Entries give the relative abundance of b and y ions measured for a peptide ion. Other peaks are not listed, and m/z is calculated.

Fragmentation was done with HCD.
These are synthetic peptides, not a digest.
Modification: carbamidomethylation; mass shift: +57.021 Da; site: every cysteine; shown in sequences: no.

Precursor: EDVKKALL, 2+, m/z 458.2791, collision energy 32
132.102 999 y1
245.077 571 b2
245.186 317 y2
286.710 48 y5^2
336.244 888 y6^2
344.145 48 b3
392.732 396 b7^2
393.758 444 y7^2
444.318 571 y4
572.413 919 y5
600.335 111 b5
671.372 270 b6
671.481 222 y6
784.456 317 b7
786.508 206 y7

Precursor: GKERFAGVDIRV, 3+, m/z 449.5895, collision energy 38
118.086 20 y1
186.124 70 b2
236.137 50 b4^2
274.187 70 y2
309.672 20 b5^2
315.166 10 b3
345.190 40 b6^2
373.701 30 b7^2
387.271 999 y3
471.267 50 b4
480.749 20 b9^2
502.298 270 y4
516.801 40 y9^2
581.322 170 y10^2
618.336 20 b5
658.388 110 y6
689.373 20 b6
729.425 30 y7
746.394 100 b7
876.494 20 y8

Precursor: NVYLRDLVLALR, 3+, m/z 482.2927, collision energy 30
175.119 40 y1
214.119 60 b2
236.666 20 y4^2
288.203 20 y2
359.240 80 y3
472.324 190 y4
478.306 30 y8^2
534.848 130 y9^2
571.393 40 y5
616.380 999 y10^2
665.914 60 y11^2
761.394 20 b6
874.478 30 b7
973.547 10 b8

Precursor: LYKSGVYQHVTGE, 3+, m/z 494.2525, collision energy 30
148.060 999 y1
205.082 799 y2
277.155 200 b2
306.130 220 y3
405.198 90 y4
417.193 60 y7^2
470.250 310 b8^2
492.282 180 b4
538.780 639 b9^2
549.303 140 b5
588.314 280 b10^2
602.801 390 y11^2
638.838 200 b11^2
648.372 430 b6
667.349 390 b12^2
670.315 90 y6
684.333 440 y12^2
833.379 230 y7
939.493 190 b8
1076.501 240 y10

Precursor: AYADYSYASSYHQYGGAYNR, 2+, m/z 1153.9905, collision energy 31
175.119 400 y1
235.108 859 b2
306.145 320 b3
421.172 609 b4
584.235 190 b5
637.305 979 y6
671.267 240 b6
701.810 200 y12^2
800.369 999 y7
818.861 410 y14^2
862.377 160 y15^2
928.427 679 y8
943.908 609 y16^2
1036.940 180 y18^2
1065.486 799 y9
1228.549 390 y10
1315.581 410 y11
1379.554 250 b12
1402.613 949 y12
1473.651 619 y13
1507.612 210 b13
1636.714 320 y14

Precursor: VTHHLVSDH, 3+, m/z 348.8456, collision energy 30
156.077 999 y1
271.104 190 y2
354.177 300 y6^2
358.136 599 y3
422.707 310 y7^2
457.204 430 y4
473.230 180 y8^2
570.288 450 y5
707.347 450 y6

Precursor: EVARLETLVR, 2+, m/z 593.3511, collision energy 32
175.119 999 y1
229.118 160 b2
274.187 70 y2
300.155 20 b3
387.271 60 y3
400.219 50 b7^2
443.777 40 y7^2
456.257 140 b4
456.761 20 b8^2
479.296 70 y8^2
488.319 360 y4
506.295 20 b9^2
528.830 669 y9^2
569.341 50 b5
617.362 290 y5
698.383 280 b6
730.446 509 y6
799.431 240 b7
912.515 549 b8
1011.583 539 b9

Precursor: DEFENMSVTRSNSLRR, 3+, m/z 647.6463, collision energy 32
175.119 440 y1
245.077 999 b2
392.145 71 b3
495.284 36 y8^2
544.818 36 y9^2
588.334 155 y10^2
653.854 119 y11^2
710.875 321 y12^2
775.397 309 y13^2
848.931 262 y14^2